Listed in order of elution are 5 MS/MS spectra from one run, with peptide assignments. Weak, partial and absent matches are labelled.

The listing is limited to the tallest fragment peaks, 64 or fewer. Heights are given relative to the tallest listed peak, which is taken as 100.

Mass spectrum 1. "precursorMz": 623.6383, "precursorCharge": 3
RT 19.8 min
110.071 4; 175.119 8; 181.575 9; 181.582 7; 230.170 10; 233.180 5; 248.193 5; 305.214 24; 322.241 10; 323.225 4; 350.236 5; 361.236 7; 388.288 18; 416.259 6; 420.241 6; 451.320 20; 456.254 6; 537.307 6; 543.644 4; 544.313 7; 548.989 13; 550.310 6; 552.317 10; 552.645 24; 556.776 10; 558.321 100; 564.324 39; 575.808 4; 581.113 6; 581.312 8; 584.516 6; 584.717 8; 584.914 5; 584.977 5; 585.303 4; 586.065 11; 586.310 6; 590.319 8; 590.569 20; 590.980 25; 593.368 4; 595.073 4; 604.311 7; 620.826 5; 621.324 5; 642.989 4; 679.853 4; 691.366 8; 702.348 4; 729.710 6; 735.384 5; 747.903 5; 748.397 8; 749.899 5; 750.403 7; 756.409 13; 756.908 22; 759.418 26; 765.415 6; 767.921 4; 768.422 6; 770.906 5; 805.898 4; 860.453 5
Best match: [+304.2071]-S[+79.9663]RS[+79.9663]QDRSHK[+304.2071], unlikely, 35%; else [+304.2071]-S[+79.9663]RSQDRS[+79.9663]HK[+304.2071], unlikely, 35%; else [+304.2071]-SRS[+79.9663]QDRS[+79.9663]HK[+304.2071], unlikely, 15%
Matched peaks for the first candidate:
110.071 4 [immonium H]; 175.119 8 [?]; 181.575 9 [?]; 181.582 7 [?]; 230.170 10 [?]; 233.180 5 [?]; 248.193 5 [?]; 305.214 24 [tag ion]; 322.241 10 [?]; 323.225 4 [?]; 350.236 5 [?]; 361.236 7 [?]; 388.288 18 [?]; 416.259 6 [y4 2+]; 420.241 6 [?]; 451.320 20 [y1]; 456.254 6 [?]; 537.307 6 [?]; 543.644 4 [?]; 544.313 7 [?]; 548.989 13 [?]; 550.310 6 [?]; 552.317 10 [?]; 552.645 24 [?]; 556.776 10 [?]; 558.321 100 [?]; 564.324 39 [?]; 575.808 4 [?]; 581.113 6 [?]; 581.312 8 [?]; 584.516 6 [?]; 584.717 8 [?]; 584.914 5 [?]; 584.977 5 [?]; 585.303 4 [?]; 586.065 11 [?]; 586.310 6 [?]; 590.319 8 [?]; 590.569 20 [?]; 590.980 25 [parent-H3PO4 3+]; 593.368 4 [?]; 595.073 4 [?]; 604.311 7 [?]; 620.826 5 [?]; 621.324 5 [?]; 642.989 4 [?]; 679.853 4 [?]; 691.366 8 [?]; 702.348 4 [?]; 729.710 6 [?]; 735.384 5 [?]; 747.903 5 [?]; 748.397 8 [?]; 749.899 5 [?]; 750.403 7 [?]; 756.409 13 [?]; 756.908 22 [?]; 759.418 26 [?]; 765.415 6 [?]; 767.921 4 [?]; 768.422 6 [?]; 770.906 5 [?]; 805.898 4 [?]; 860.453 5 [?]

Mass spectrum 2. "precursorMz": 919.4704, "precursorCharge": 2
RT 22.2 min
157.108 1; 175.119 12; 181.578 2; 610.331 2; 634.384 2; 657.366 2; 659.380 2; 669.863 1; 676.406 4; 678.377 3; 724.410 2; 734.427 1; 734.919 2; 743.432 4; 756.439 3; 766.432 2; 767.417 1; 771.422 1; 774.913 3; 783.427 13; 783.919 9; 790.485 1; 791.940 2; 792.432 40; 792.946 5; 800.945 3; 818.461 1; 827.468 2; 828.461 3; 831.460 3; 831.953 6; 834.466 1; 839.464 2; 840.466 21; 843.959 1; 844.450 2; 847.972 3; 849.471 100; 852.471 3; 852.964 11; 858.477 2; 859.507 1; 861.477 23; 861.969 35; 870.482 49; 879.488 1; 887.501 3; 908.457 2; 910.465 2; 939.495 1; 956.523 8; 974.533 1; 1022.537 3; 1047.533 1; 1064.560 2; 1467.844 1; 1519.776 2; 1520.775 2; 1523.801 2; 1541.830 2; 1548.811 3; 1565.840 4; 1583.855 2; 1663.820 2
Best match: [+304.2071]-GTGRPNS[+79.9663]PQRLDR, probable, 90%
Share of listed intensity explained: 25%
Backbone bonds with an ion: 3 of 12
Matched peaks:
157.108 1 [y1-H2O]; 175.119 12 [y1]; 181.578 2 [?]; 610.331 2 [internal PQRLD]; 634.384 2 [?]; 657.366 2 [?]; 659.380 2 [b4-NH3]; 669.863 1 [?]; 676.406 4 [b4]; 678.377 3 [?]; 724.410 2 [?]; 734.427 1 [?]; 734.919 2 [?]; 743.432 4 [?]; 756.439 3 [b5-NH3]; 766.432 2 [y6-H2O]; 767.417 1 [y6-NH3]; 771.422 1 [?]; 774.913 3 [?]; 783.427 13 [b12-H3PO4 2+]; 783.919 9 [?]; 790.485 1 [?]; 791.940 2 [?]; 792.432 40 [?]; 792.946 5 [?]; 800.945 3 [?]; 818.461 1 [?]; 827.468 2 [?]; 828.461 3 [?]; 831.460 3 [?]; 831.953 6 [?]; 834.466 1 [?]; 839.464 2 [?]; 840.466 21 [?]; 843.959 1 [?]; 844.450 2 [?]; 847.972 3 [?]; 849.471 100 [?]; 852.471 3 [?]; 852.964 11 [?]; 858.477 2 [?]; 859.507 1 [a6]; 861.477 23 [?]; 861.969 35 [?]; 870.482 49 [parent-H3PO4 2+]; 879.488 1 [?]; 887.501 3 [b6]; 908.457 2 [?]; 910.465 2 [parent-H2O 2+]; 939.495 1 [?]; 956.523 8 [b7-H3PO4]; 974.533 1 [?]; 1022.537 3 [?]; 1047.533 1 [?]; 1064.560 2 [y9-H3PO4]; 1467.844 1 [?]; 1519.776 2 [?]; 1520.775 2 [?]; 1523.801 2 [?]; 1541.830 2 [?]; 1548.811 3 [?]; 1565.840 4 [b12-H3PO4]; 1583.855 2 [?]; 1663.820 2 [b12]

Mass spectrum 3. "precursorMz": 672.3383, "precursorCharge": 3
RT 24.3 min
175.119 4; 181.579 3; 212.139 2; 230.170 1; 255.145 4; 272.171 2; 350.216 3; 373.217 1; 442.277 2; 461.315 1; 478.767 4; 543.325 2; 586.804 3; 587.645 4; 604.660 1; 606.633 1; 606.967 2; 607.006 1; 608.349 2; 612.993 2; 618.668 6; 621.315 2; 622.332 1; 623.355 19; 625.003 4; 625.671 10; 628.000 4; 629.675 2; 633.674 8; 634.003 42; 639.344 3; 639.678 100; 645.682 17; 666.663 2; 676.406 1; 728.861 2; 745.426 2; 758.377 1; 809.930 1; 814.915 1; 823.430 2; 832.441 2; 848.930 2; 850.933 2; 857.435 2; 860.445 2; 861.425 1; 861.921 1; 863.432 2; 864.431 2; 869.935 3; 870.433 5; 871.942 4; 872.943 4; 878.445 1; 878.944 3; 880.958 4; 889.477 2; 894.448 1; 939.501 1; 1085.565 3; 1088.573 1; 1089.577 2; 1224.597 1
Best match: [+304.2071]-RTNS[+79.9663]SEQERTGLPR, confident, 98%
Share of listed intensity explained: 43%
Backbone bonds with an ion: 10 of 13
Matched peaks:
175.119 4 [y1]; 181.579 3 [?]; 212.139 2 [?]; 230.170 1 [?]; 255.145 4 [y2-NH3]; 272.171 2 [y2]; 350.216 3 [y6 2+]; 373.217 1 [b4-H3PO4 2+]; 442.277 2 [y4]; 461.315 1 [b1]; 478.767 4 [y8 2+]; 543.325 2 [y5]; 586.804 3 [y10 2+]; 587.645 4 [?]; 604.660 1 [?]; 606.633 1 [?]; 606.967 2 [?]; 607.006 1 [?]; 608.349 2 [?]; 612.993 2 [?]; 618.668 6 [?]; 621.315 2 [y11-H3PO4 2+]; 622.332 1 [?]; 623.355 19 [?]; 625.003 4 [?]; 625.671 10 [?]; 628.000 4 [?]; 629.675 2 [?]; 633.674 8 [?]; 634.003 42 [?]; 639.344 3 [?]; 639.678 100 [parent-H3PO4 3+]; 645.682 17 [?]; 666.663 2 [parent-NH3 3+]; 676.406 1 [b3]; 728.861 2 [y13-H3PO4 2+]; 745.426 2 [b4-H3PO4]; 758.377 1 [?]; 809.930 1 [?]; 814.915 1 [?]; 823.430 2 [b12-H3PO4 2+]; 832.441 2 [?]; 848.930 2 [?]; 850.933 2 [?]; 857.435 2 [?]; 860.445 2 [?]; 861.425 1 [?]; 861.921 1 [?]; 863.432 2 [?]; 864.431 2 [?]; 869.935 3 [?]; 870.433 5 [?]; 871.942 4 [?]; 872.943 4 [?]; 878.445 1 [?]; 878.944 3 [?]; 880.958 4 [?]; 889.477 2 [?]; 894.448 1 [?]; 939.501 1 [y8-NH3]; 1085.565 3 [y9]; 1088.573 1 [?]; 1089.577 2 [?]; 1224.597 1 [?]

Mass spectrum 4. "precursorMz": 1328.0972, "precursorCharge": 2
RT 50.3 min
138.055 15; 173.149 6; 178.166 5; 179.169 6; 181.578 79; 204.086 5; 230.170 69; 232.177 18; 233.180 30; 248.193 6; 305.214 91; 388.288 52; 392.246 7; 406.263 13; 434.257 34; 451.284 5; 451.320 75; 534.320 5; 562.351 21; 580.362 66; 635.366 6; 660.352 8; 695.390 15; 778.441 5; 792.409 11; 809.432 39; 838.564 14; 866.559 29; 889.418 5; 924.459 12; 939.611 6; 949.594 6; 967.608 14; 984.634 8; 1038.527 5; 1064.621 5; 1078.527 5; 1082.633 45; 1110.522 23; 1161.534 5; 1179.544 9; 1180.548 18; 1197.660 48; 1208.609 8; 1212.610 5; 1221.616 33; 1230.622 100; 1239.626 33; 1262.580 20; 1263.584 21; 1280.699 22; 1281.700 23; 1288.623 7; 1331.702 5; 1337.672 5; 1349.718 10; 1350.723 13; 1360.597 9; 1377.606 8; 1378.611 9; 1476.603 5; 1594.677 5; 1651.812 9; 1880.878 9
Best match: [+304.2071]-EK[+304.2071]TDDT[+79.9663]S[+79.9663]GEDNDEK[+304.2071], confident, 99%
Share of listed intensity explained: 47%
Backbone bonds with an ion: 11 of 13
Matched peaks:
138.055 15 [?]; 173.149 6 [?]; 178.166 5 [?]; 179.169 6 [?]; 181.578 79 [?]; 204.086 5 [?]; 230.170 69 [?]; 232.177 18 [?]; 233.180 30 [?]; 248.193 6 [?]; 305.214 91 [tag ion]; 388.288 52 [?]; 392.246 7 [?]; 406.263 13 [a1]; 434.257 34 [b1]; 451.284 5 [?]; 451.320 75 [y1]; 534.320 5 [?]; 562.351 21 [y2-H2O]; 580.362 66 [y2]; 635.366 6 [?]; 660.352 8 [?]; 695.390 15 [y3]; 778.441 5 [?]; 792.409 11 [y4-NH3]; 809.432 39 [y4]; 838.564 14 [a2]; 866.559 29 [b2]; 889.418 5 [?]; 924.459 12 [y5]; 939.611 6 [a3]; 949.594 6 [b3-H2O]; 967.608 14 [b3]; 984.634 8 [?]; 1038.527 5 [?]; 1064.621 5 [b4-H2O]; 1078.527 5 [?]; 1082.633 45 [b4]; 1110.522 23 [y7]; 1161.534 5 [?]; 1179.544 9 [y8-H3PO4]; 1180.548 18 [?]; 1197.660 48 [b5]; 1208.609 8 [?]; 1212.610 5 [?]; 1221.616 33 [?]; 1230.622 100 [?]; 1239.626 33 [?]; 1262.580 20 [?]; 1263.584 21 [?]; 1280.699 22 [b6-H3PO4]; 1281.700 23 [b6-H3PO4 iso1]; 1288.623 7 [?]; 1331.702 5 [?]; 1337.672 5 [?]; 1349.718 10 [?]; 1350.723 13 [?]; 1360.597 9 [?]; 1377.606 8 [?]; 1378.611 9 [?]; 1476.603 5 [?]; 1594.677 5 [?]; 1651.812 9 [?]; 1880.878 9 [?]

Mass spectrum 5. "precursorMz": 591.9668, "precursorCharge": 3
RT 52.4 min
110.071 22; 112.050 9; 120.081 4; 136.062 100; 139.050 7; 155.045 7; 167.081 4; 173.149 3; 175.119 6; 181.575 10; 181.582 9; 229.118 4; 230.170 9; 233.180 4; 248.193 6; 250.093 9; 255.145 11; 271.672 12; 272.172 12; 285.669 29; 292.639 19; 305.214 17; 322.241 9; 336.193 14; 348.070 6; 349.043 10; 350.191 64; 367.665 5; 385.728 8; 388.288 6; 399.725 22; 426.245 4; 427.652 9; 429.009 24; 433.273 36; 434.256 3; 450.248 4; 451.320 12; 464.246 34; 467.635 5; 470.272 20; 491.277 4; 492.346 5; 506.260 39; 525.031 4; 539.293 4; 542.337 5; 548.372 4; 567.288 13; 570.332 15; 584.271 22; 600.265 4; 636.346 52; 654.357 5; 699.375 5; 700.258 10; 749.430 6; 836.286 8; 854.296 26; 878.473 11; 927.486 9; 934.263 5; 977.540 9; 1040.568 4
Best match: [+304.2071]-QHEVEIPS[+79.9663]PTPR, confident, 99%
Share of listed intensity explained: 46%
Backbone bonds with an ion: 9 of 11
Matched peaks:
110.071 22 [immonium H]; 112.050 9 [?]; 120.081 4 [?]; 136.062 100 [?]; 139.050 7 [?]; 155.045 7 [?]; 167.081 4 [?]; 173.149 3 [?]; 175.119 6 [y1]; 181.575 10 [?]; 181.582 9 [?]; 229.118 4 [internal EV]; 230.170 9 [?]; 233.180 4 [?]; 248.193 6 [?]; 250.093 9 [?]; 255.145 11 [y2-NH3]; 271.672 12 [?]; 272.172 12 [y2]; 285.669 29 [b2 2+]; 292.639 19 [?]; 305.214 17 [tag ion]; 322.241 9 [?]; 336.193 14 [?]; 348.070 6 [?]; 349.043 10 [?]; 350.191 64 [b3 2+]; 367.665 5 [y6 2+]; 385.728 8 [?]; 388.288 6 [?]; 399.725 22 [b4 2+]; 426.245 4 [?]; 427.652 9 [?]; 429.009 24 [?]; 433.273 36 [b1]; 434.256 3 [?]; 450.248 4 [?]; 451.320 12 [?]; 464.246 34 [b5 2+]; 467.635 5 [?]; 470.272 20 [y4]; 491.277 4 [?]; 492.346 5 [?]; 506.260 39 [?]; 525.031 4 [?]; 539.293 4 [y5-H3PO4]; 542.337 5 [a2]; 548.372 4 [?]; 567.288 13 [?]; 570.332 15 [b2]; 584.271 22 [?]; 600.265 4 [?]; 636.346 52 [y6-H3PO4]; 654.357 5 [?]; 699.375 5 [b3]; 700.258 10 [?]; 749.430 6 [y7-H3PO4]; 836.286 8 [?]; 854.296 26 [?]; 878.473 11 [y8-H3PO4]; 927.486 9 [b5]; 934.263 5 [?]; 977.540 9 [y9-H3PO4]; 1040.568 4 [b6]

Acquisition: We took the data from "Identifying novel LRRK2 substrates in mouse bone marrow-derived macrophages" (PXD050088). The origin of the sample is Mus musculus. Sample conditions: material: bone marrow-derived macrophages. Cleavage enzyme: trypsin. Note that the data were acquired on Orbitrap Eclipse with HCD fragmentation.